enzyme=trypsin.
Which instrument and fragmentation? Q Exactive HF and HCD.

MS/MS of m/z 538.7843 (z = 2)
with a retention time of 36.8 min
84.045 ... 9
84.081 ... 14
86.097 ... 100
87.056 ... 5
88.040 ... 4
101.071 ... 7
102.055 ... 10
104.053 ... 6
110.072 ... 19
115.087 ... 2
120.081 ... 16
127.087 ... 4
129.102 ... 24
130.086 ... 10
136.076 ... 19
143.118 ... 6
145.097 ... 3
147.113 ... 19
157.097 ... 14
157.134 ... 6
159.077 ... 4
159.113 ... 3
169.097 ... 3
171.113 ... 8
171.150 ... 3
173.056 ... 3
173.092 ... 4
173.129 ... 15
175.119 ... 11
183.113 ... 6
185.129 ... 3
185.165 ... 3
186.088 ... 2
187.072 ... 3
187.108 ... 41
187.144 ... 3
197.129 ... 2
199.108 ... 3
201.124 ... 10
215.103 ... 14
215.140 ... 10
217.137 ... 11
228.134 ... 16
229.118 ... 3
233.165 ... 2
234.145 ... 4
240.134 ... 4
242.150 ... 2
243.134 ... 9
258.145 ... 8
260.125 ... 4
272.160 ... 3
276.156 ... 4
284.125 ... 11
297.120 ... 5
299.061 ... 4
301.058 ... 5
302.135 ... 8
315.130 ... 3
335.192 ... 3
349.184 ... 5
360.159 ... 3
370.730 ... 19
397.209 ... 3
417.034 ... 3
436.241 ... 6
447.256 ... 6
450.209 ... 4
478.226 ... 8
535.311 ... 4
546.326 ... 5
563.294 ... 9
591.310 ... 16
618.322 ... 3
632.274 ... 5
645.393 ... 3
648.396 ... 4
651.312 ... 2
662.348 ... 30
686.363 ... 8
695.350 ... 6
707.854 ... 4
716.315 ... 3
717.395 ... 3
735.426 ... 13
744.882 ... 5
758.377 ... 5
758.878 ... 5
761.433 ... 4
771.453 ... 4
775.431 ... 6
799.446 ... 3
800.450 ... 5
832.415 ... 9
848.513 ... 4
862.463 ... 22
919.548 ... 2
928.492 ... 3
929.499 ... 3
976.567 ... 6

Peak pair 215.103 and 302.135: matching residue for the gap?
gap=87.032; residue=serine (S); residue mass=87.032

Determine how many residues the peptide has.
Residues: 10.

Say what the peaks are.
175.119 -> y1 +R, 349.184 -> y3 +SS, 478.226 -> y4 +E, 591.310 -> y5 +L, 662.348 -> y6 +A, 775.431 -> y7 +L, 862.463 -> y8 +S, 215.103 -> b2 +DV, 302.135 -> b3 +S, 284.125 -> b3-H2O, 397.209 -> b4-H2O, 88.040 -> a1, 187.108 -> a2, 272.160 -> internal-SLA, 84.045 -> imm E-H2O, 86.097 -> imm L/I, 102.055 -> imm E

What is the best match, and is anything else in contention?
DVSLALESSR [0.99]
Another precursor seems to contribute: VGALSIVTTSK [z=2] - 147.113 -> y1, 157.097 -> b2, 228.134 -> b3, 234.145 -> y2, 335.192 -> y3, 436.241 -> y4, 535.311 -> y5, 648.396 -> y6, 735.426 -> y7, 848.513 -> y8, 919.548 -> y9, 976.567 -> y10